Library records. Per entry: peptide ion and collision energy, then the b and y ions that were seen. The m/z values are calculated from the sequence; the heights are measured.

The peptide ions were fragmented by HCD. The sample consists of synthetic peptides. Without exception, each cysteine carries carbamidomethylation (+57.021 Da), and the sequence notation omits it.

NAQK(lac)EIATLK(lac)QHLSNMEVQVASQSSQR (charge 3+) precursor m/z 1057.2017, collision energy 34
mz[175.119]=88 y1+
mz[186.087]=29 b2+
mz[303.178]=9 y2+
mz[314.146]=62 b3+
mz[390.210]=14 y3+
mz[477.242]=22 y4+
mz[514.262]=42 b4+
mz[605.300]=12 y5+
mz[643.305]=17 b5+
mz[685.370]=18 b11++
mz[692.332]=51 y6+
mz[756.389]=16 b6+
mz[763.369]=100 y7+
mz[862.438]=46 y8+
mz[900.937]=12 y16++
mz[990.496]=76 y9+
mz[1065.024]=17 y18++
mz[1121.566]=9 y19++
mz[1172.090]=12 y20++
mz[1207.608]=9 y21++
mz[1218.607]=32 y11+
mz[1349.648]=22 y12+
mz[1463.691]=27 y13+
mz[1550.723]=53 y14+
mz[1663.807]=23 y15+
mz[1800.866]=13 y16+
mz[1928.924]=10 y17+

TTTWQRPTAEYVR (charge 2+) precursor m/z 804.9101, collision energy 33
mz[175.119]=100 y1+
mz[203.103]=13 b2+
mz[274.187]=6 y2+
mz[437.251]=39 y3+
mz[566.293]=6 y4+
mz[586.788]=7 b10++
mz[653.339]=8 y10++
mz[774.389]=26 b6+
mz[835.431]=94 y7+
mz[1043.527]=7 b9+
mz[1172.569]=42 b10+
mz[1335.633]=14 b11+
mz[1406.718]=32 y11+
mz[1434.701]=18 b12+

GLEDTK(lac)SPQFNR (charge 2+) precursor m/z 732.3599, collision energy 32
mz[171.113]=60 b2+
mz[175.119]=25 y1+
mz[289.162]=21 y2+
mz[300.155]=10 b3+
mz[374.690]=1 y6++
mz[415.182]=9 b4+
mz[436.230]=18 y3+
mz[474.749]=1 y7++
mz[516.230]=11 b5+
mz[525.272]=2 y8++
mz[564.289]=5 y4+
mz[582.786]=1 y9++
mz[661.342]=92 y5+
mz[703.849]=1 y11++
mz[716.346]=12 b6+
mz[748.374]=100 y6+
mz[803.378]=2 b7+
mz[948.490]=40 y7+
mz[1028.490]=1 b9+
mz[1049.537]=24 y8+
mz[1164.564]=33 y9+
mz[1293.607]=10 y10+

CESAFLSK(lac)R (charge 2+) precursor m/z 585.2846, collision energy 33
mz[175.119]=14 y1+
mz[361.713]=1 y5++
mz[375.235]=4 y2+
mz[462.267]=28 y3+
mz[575.351]=36 y4+
mz[722.420]=51 y5+
mz[793.457]=32 y6+
mz[880.489]=100 y7+
mz[1009.531]=12 y8+

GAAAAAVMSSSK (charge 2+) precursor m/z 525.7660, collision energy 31
mz[129.066]=57 b2+
mz[147.113]=17 y1+
mz[200.103]=100 b3+
mz[234.145]=11 y2+
mz[271.140]=43 b4+
mz[319.663]=3 y6++
mz[321.177]=16 y3+
mz[342.177]=21 b5+
mz[390.700]=3 y8++
mz[408.209]=32 y4+
mz[413.214]=10 b6+
mz[426.218]=4 y9++
mz[512.283]=4 b7+
mz[539.249]=50 y5+
mz[638.318]=37 y6+
mz[709.355]=71 y7+
mz[730.355]=1 b9+
mz[780.392]=92 y8+
mz[817.387]=2 b10+
mz[851.429]=42 y9+
mz[922.466]=16 y10+

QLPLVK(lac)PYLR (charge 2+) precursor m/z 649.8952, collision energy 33
mz[175.119]=6 y1+
mz[242.150]=8 b2+
mz[339.203]=2 b3+
mz[374.721]=2 y5++
mz[424.255]=2 y6++
mz[451.266]=1 y3+
mz[480.797]=1 y7++
mz[529.324]=23 y8++
mz[548.319]=35 y4+
mz[551.355]=1 b5+
mz[748.435]=31 y5+
mz[847.504]=35 y6+
mz[960.588]=14 y7+
mz[1057.641]=100 y8+
mz[1170.724]=1 y9+

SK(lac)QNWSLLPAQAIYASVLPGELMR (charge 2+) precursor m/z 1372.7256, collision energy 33
mz[175.119]=22 y1+
mz[702.360]=85 y6+
mz[815.444]=23 y7+
mz[1001.545]=18 y9+
mz[1235.645]=19 y11+
mz[1715.915]=100 y16+

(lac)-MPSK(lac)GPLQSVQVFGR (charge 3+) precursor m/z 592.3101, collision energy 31
mz[175.119]=38 y1+
mz[232.140]=20 y2+
mz[379.209]=50 y3+
mz[396.722]=3 y7++
mz[460.751]=2 y8++
mz[478.277]=17 y4+
mz[565.819]=9 y10++
mz[585.297]=12 b10++
mz[594.330]=68 y11++
mz[606.336]=42 y5+
mz[705.404]=22 y6+
mz[772.395]=13 b13++
mz[792.436]=100 y7+
mz[920.495]=50 y8+
mz[1033.579]=15 y9+
mz[1070.519]=1 b9+

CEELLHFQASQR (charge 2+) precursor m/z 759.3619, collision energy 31
mz[175.119]=100 y1+
mz[290.081]=46 b2+
mz[303.178]=10 y2+
mz[368.690]=1 y6++
mz[390.210]=24 y3+
mz[419.123]=78 b3+
mz[437.220]=30 y7++
mz[461.247]=21 y4+
mz[493.762]=7 y8++
mz[529.242]=1 b8++
mz[532.207]=32 b4+
mz[550.304]=13 y9++
mz[589.305]=30 y5+
mz[614.825]=11 y10++
mz[645.291]=7 b5+
mz[672.306]=18 b11++
mz[679.347]=13 y11++
mz[736.374]=76 y6+
mz[782.350]=21 b6+
mz[873.433]=93 y7+
mz[986.517]=50 y8+
mz[1057.477]=5 b8+
mz[1099.601]=16 y9+
mz[1128.514]=1 b9+
mz[1215.546]=1 b10+
mz[1228.643]=11 y10+
mz[1343.605]=1 b11+